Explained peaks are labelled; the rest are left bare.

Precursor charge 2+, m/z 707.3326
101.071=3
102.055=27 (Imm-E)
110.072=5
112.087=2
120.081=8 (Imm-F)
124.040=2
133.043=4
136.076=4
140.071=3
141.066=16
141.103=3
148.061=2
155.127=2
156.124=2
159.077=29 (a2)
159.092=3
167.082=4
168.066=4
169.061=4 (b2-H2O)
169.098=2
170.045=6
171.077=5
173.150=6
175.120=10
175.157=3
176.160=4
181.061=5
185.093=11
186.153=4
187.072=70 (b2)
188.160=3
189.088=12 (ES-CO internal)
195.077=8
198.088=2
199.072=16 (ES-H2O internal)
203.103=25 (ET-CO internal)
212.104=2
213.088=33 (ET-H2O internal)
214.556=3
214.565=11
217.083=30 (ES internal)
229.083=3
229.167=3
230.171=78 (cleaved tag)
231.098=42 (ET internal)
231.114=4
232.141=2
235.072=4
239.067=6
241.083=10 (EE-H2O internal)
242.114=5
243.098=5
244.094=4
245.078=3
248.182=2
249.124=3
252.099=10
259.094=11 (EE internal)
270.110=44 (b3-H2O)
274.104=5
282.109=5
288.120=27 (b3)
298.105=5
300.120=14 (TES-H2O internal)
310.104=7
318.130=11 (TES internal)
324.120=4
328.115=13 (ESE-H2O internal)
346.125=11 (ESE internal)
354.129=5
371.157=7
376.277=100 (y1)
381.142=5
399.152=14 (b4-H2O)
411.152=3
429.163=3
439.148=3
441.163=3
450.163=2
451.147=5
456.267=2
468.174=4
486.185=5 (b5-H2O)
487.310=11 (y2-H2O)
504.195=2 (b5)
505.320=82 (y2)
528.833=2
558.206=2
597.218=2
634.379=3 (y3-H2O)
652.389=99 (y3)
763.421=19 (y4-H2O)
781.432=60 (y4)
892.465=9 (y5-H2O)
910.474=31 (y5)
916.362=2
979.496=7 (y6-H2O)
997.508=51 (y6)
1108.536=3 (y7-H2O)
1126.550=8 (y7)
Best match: GETESEEFEK(+229.16)
Posterior probability: 0.99
PTMs: a TMT 6/10/11-plex tag on K10; Chemical formula: C57[13C]4H93N12[15N]O25; Calculated monoisotopic mass: 1412.6510 Da; Intensity explained: 79%; Cleavages seen: 8 of 9; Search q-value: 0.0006; Order taken from the database: G1-E2

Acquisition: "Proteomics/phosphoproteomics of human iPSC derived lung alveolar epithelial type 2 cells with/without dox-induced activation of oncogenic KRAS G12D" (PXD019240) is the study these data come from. Sample organism: Homo sapiens. Conditions of this sample: strain: iPSC line with NKX2-1 GFP and SFTPC tdTomato reporters; material: iPSC-derived alveolar epithelial type 2 cells; genotype: doxycycline-inducible KRAS G12D in AAVS1; extract: whole proteome; tmt mix: doxycycline vs vehicle. Enzymatic digestion was performed using trypsin. The instrument in this experiment was Q Exactive HF-X. The peak lists were processed by MaxQuant, which moves fragments of known charge to their 1+ m/z.